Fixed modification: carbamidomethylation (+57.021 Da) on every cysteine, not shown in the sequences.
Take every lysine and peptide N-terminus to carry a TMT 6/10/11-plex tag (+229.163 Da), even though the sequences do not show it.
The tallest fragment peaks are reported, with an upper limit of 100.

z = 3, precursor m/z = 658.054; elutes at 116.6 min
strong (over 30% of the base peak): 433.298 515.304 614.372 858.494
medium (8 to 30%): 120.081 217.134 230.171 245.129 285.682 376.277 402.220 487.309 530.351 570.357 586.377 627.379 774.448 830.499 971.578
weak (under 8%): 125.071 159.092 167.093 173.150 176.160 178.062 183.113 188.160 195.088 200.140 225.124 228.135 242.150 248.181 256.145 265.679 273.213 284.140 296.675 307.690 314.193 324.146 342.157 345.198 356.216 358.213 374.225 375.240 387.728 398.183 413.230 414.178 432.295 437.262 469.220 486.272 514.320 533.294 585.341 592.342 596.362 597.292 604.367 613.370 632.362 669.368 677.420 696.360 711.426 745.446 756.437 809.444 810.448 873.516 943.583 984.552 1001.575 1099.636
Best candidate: DGIVPFLQVFGHGK [99%]
Elemental formula: C88[13C]8H148N20[15N]2O22; Calculated monoisotopic mass: 1971.1348 Da; Bond coverage: 13 of 13; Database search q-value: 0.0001; Precursor neutral mass: 1971.140 Da
Peaks accounted for:
y1	376.277
y2	433.298
y3	570.357
y3++	285.682
y4	627.379
y4++	314.193
y5	774.448
y5++	387.728
y6	873.516
y6++	437.262
y7	1001.575
b1	345.198
b2	402.220
b3	515.304
b4	614.372
b5	711.426
b6	858.494
b7	971.578
b8	1099.636
y7-NH3	984.552
b4-H2O	596.362
a2	374.225
a3	487.309
a4	586.377
a6	830.499
a7	943.583
internal GH-CO	167.093
internal GH	195.088
internal QV-CO	200.140
internal PF-CO	217.134
internal QV	228.135
internal LQ	242.150
internal PF	245.129
internal FGH	342.157
internal PFL	358.213
internal PFLQ	486.272
internal PFLQV	585.341
F immonium	120.081
cleaved tag	230.171

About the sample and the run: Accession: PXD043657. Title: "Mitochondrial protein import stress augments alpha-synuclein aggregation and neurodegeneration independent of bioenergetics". Species: Mus musculus. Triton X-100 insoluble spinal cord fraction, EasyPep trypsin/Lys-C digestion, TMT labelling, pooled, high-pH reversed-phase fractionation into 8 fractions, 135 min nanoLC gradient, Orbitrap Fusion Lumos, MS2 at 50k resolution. Conditions of this sample: material: spinal cord, Triton X-100 insoluble fraction; extract: 0.5% Triton X-100 insoluble fraction. The sample was digested using trypsin. The instrument in this experiment was Orbitrap Fusion Lumos.